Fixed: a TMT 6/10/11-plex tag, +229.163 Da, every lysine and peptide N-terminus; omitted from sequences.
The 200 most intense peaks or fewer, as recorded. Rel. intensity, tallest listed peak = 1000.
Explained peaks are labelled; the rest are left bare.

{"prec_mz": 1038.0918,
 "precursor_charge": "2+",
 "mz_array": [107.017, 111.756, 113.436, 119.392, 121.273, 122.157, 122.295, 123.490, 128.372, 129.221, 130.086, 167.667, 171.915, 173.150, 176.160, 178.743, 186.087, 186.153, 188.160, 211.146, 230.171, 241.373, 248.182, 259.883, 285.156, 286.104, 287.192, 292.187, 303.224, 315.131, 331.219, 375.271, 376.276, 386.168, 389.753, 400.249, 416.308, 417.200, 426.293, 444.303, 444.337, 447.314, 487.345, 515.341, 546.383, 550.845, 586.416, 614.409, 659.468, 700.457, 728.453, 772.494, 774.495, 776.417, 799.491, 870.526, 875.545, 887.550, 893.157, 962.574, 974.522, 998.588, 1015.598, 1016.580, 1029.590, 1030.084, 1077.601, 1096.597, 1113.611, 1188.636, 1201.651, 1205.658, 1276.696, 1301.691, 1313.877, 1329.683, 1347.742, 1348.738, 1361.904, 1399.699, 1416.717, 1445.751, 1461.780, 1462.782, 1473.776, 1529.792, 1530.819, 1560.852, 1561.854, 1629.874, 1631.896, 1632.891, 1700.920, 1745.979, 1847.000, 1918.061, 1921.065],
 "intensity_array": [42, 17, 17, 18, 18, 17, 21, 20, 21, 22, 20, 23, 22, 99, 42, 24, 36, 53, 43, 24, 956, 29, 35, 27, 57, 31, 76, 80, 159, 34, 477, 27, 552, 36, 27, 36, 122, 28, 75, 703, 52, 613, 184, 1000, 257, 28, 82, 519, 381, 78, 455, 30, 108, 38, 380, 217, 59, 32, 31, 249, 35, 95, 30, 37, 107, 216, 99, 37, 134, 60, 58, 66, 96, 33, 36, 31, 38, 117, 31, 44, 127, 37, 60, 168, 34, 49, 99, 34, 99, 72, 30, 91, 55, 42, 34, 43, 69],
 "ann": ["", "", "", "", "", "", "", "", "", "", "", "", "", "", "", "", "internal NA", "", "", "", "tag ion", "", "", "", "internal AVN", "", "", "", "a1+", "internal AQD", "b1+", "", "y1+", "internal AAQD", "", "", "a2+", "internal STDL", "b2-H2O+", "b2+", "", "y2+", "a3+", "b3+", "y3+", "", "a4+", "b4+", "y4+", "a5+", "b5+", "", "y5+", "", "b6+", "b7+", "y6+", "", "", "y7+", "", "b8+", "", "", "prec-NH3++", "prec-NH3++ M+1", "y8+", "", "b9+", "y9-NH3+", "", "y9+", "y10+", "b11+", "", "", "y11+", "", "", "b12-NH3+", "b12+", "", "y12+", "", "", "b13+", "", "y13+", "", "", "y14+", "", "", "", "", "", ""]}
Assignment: TLAVNAAQDSTDLVAK (confidence 99%)
Elemental formula: C84[13C]8H157N21[15N]2O30; Calculated mass: 2074.1676 Da; Matched intensity: 79%; Cleavages seen: 15 of 15; Protein: T-complex protein 1 subunit alpha (TCP1, A0A8C0NFB2); Position in protein: 451-466; Precursor neutral mass: 2074.169 Da; Cleavage: one end was not made by the enzyme; Order not fixed by the main ion series: none

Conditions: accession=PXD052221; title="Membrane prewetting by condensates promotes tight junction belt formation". Taxonomy: Canis lupus familiaris. Protein digestion was performed with trypsin. The mass spectrometer was Orbitrap Fusion Lumos.